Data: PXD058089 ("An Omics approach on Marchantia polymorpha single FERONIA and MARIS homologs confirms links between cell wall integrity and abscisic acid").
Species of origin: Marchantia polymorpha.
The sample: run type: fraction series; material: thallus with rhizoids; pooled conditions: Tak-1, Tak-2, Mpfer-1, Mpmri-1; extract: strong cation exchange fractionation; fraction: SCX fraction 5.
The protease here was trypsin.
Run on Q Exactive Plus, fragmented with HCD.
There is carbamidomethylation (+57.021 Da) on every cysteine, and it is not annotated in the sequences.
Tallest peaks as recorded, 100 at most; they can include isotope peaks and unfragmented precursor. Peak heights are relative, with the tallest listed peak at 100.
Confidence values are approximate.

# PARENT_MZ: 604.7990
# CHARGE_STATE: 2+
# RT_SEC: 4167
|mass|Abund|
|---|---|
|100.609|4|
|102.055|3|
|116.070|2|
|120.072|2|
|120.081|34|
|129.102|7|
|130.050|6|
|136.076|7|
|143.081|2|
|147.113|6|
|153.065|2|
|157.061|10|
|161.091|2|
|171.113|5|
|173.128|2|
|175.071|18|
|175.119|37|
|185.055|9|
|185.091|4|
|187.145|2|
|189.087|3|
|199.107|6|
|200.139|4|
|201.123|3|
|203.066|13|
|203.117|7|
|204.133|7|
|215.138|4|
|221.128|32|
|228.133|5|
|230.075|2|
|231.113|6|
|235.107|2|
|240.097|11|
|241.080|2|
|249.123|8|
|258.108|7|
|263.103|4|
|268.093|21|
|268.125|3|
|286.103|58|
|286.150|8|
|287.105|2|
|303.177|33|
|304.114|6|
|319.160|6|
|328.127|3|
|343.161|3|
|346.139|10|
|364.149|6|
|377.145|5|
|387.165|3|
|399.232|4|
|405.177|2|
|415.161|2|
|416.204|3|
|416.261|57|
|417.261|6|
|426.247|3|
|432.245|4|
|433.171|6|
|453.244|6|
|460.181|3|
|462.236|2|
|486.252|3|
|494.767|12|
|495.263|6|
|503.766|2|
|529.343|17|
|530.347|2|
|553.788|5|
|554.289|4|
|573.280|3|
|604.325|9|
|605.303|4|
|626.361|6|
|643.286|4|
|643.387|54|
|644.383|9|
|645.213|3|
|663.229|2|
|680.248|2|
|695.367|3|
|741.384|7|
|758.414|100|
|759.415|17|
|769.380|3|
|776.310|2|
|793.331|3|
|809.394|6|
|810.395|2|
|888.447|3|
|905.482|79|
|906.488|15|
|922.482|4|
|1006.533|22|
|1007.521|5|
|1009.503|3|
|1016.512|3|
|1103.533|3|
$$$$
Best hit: DSTFDNIIQR, high
Mods: none; Chemical formula: C51H81N15O19; Calculated mass: 1207.5833 Da; Error: +0.1 ppm; Share of listed intensity explained: 75%
Peak labels: 120.081: imm. F, 161.091: int. ST-CO, 175.071: a(2), 175.119: y(1), 185.055: b(2)-H2O, 189.087: int. ST, 200.139: int. NI-CO, 203.066: b(2), 221.128: int. TF-CO, 228.133: int. NI, 230.075: int. DN, 231.113: int. TF-H2O, 235.107: int. FD-CO, 249.123: int. TF, 263.103: int. FD, 286.103: b(3)-H2O, 286.150: y(2)-NH3, 287.105: b(3)-H2O isotope, 303.177: y(2), 304.114: b(3), 343.161: int. DNI, 346.139: int. TFD-H2O, 364.149: int. TFD, 377.145: int. FDN, 399.232: y(3)-NH3, 416.261: y(3), 417.261: y(3) isotope, 433.171: b(4)-H2O, 453.244: y(7)²⁺, 494.767: y(8)-H2O²⁺, 503.766: y(8)²⁺, 529.343: y(4), 530.347: y(4) isotope, 626.361: y(5)-NH3, 643.387: y(5), 663.229: b(6)-NH3, 680.248: b(6), 741.384: y(6)-NH3, 758.414: y(6), 759.415: y(6) isotope, 776.310: b(7)-NH3, 793.331: b(7), 888.447: y(7)-NH3, 905.482: y(7), 906.488: y(7) isotope, 1006.533: y(8)